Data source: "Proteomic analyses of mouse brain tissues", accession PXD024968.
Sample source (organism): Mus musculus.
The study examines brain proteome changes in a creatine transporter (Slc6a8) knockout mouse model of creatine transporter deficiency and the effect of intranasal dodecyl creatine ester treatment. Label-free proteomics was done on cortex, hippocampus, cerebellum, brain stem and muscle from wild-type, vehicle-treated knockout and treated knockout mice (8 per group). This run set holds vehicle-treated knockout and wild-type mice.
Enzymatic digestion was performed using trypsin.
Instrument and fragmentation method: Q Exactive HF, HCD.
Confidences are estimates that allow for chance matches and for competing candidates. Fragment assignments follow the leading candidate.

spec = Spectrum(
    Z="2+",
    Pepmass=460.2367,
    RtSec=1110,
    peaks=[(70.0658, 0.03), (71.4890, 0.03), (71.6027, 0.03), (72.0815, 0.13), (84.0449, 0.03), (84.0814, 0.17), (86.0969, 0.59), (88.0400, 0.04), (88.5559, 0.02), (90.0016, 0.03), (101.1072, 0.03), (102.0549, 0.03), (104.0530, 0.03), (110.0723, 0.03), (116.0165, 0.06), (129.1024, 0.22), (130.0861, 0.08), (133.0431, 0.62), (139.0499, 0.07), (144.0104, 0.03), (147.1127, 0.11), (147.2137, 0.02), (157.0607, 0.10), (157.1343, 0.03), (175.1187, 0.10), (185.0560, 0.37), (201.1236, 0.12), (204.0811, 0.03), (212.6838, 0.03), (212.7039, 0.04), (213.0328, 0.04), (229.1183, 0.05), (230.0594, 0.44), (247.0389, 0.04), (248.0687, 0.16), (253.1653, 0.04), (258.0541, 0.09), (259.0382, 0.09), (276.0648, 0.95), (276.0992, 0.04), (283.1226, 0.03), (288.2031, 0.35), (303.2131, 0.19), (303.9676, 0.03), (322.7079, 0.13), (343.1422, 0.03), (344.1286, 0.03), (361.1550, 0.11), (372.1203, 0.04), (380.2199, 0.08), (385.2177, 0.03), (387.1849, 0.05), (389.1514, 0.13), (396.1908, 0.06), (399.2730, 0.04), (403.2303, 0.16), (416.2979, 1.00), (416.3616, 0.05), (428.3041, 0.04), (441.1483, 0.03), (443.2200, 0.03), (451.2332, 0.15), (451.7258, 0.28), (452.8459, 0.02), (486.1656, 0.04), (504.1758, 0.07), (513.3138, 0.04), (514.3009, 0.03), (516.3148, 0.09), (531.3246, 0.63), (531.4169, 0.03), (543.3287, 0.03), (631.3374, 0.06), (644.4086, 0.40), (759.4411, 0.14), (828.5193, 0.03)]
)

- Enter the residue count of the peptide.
  Number of residues: 7.

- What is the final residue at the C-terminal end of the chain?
  K, lysine.

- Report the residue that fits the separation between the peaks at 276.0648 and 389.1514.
  Between the peaks lies a gap of 113.0866, matching leucine or isoleucine (L/I), for which the residue mass is 113.0841.

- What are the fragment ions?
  {"147.1127": "y1", "303.2131": "y2", "416.2979": "y3", "531.3246": "y4", "644.4086": "y5", "322.7079": "y5^2", "759.4411": "y6", "380.2199": "y6^2", "276.0648": "b2", "389.1514": "b3", "504.1758": "b4", "387.1849": "b6^2", "129.1024": "y1-18", "130.0861": "y1-17", "399.2730": "y3-17", "513.3138": "y4-18", "514.3009": "y4-17", "258.0541": "b2-18", "486.1656": "b4-18", "133.0431": "a1", "248.0687": "a2", "361.1550": "a3", "451.2332": "precursor-18^2", "451.7258": "precursor-17^2", "201.1236": "int DI-28", "229.1183": "int DI", "385.2177": "int DIR", "84.0814": "imm(K-17)", "86.0969": "imm(L/I)", "88.0400": "imm(D)", "101.1072": "imm(K)"}

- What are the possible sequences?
    C(+57.02)DIDIRK: 0.99

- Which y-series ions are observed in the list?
  y1, y2, y3, y4, y5 and y6.

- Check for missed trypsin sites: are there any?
  Number missed: 1, directly after R6.